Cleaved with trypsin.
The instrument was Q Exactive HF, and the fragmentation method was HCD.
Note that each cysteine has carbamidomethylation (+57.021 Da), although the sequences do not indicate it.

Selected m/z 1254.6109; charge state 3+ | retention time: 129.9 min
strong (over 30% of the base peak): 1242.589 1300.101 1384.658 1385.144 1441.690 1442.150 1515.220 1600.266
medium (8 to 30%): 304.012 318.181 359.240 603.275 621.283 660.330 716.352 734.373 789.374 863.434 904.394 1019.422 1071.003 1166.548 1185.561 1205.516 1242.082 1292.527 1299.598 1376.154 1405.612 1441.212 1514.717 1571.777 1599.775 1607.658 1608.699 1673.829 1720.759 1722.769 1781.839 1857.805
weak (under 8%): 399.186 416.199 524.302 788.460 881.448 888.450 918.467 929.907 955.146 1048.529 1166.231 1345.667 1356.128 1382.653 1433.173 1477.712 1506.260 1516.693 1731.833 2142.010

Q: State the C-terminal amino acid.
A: R, arginine.

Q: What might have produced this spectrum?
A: SITDFGIFIGLDGGIDGLIHLSDISWDDEGEDAIR
Conf.: 0.99
Not ruled out: none found

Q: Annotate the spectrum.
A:
359.240  y3
660.330  y6
789.374  y7
904.394  y8
1019.422  y9
1205.516  y10
1292.527  y11
1405.612  y12
1607.658  y14
1720.759  y15
1857.805  y16
1071.003  y19(2+)
1242.082  y23(2+)
1299.598  y24(2+)
1356.128  y25(2+)
1384.658  y26(2+)
1441.212  y27(2+)
1514.717  y28(2+)
1599.775  y30(2+)
621.283  b6
734.373  b7
881.448  b8
1376.154  y26-NH3(2+)
399.186  b4-H2O
603.275  b6-H2O
716.352  b7-H2O
863.434  b8-H2O
318.181  int(FGI)
1242.589  y23(2+)+i
1300.101  y24(2+)+i
1515.220  y28(2+)+i
1600.266  y30(2+)+i

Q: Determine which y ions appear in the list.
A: y3, y6, y7, y8, y9, y10, y11, y12, y14, y15, y16, y19, y23, y24, y25, y26, y27, y28 and y30.

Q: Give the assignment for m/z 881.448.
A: m/z 881.448: b8, the first 8 residues (SITDFGIF), charge 1+.